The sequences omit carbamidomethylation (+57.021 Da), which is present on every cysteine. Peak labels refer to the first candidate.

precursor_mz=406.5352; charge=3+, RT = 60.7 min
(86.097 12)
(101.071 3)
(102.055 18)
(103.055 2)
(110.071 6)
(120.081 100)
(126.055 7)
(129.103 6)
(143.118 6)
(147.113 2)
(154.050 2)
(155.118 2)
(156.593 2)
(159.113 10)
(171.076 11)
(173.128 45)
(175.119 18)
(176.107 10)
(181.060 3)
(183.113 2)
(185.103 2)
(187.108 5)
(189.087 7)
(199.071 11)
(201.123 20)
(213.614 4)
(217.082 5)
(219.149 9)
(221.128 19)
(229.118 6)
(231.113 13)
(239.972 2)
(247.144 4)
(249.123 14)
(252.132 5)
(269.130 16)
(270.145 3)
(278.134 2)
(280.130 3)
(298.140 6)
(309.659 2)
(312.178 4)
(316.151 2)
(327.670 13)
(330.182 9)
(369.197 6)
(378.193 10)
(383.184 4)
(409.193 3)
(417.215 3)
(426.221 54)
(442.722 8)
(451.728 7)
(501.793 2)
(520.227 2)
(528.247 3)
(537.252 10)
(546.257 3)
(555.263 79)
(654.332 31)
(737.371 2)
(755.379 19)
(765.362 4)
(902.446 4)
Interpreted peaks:
- y1 +R, 175.119
- y2 +H, 312.178
- y2 2+, 156.593
- y3 +G, 369.197
- y3 2+, 185.103
- y4 +G, 426.221
- y4 2+, 213.614
- y5 +E, 555.263
- y5 2+, 278.134
- y6 +V, 654.332
- y6 2+, 327.670
- y7 +T, 755.379
- y7 2+, 378.193
- y8 +F, 902.446
- y8 2+, 451.728
- b2 +ES, 217.082
- b3 +V, 316.151
- y4-NH3, 409.193
- y5-H2O, 537.252
- y5-H2O 2+, 269.130
- y7-H2O, 737.371
- y8-H2O 2+, 442.722
- b2-H2O, 199.071
- b3-H2O, 298.140
- b5-H2O, 546.257
- a1, 102.055
- a2, 189.087
- internal SV-CO, 159.113
- internal TV-CO, 173.128
- internal TV-H2O, 183.113
- internal SV, 187.108
- internal TV, 201.123
- internal VF-CO, 219.149
- internal FT-CO, 221.128
- internal VE, 229.118
- internal FT-H2O, 231.113
- internal VF, 247.144
- internal FT, 249.123
- H immonium, 110.071
- F immonium, 120.081
Top hit: ESVFTVEGGHR, very strong
PTMs: none
Chemical formula: C52H80N16O18
Monoisotopic mass: 1216.5836 Da
Precursor error: +0.1 ppm
Bonds covered: 9 of 10
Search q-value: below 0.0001
Observed mass: 1216.584 Da
Order not fixed by the main ion series: E1-S2

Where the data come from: The study covers Homo sapiens and Mus musculus. Protease: trypsin. Recorded on Q Exactive.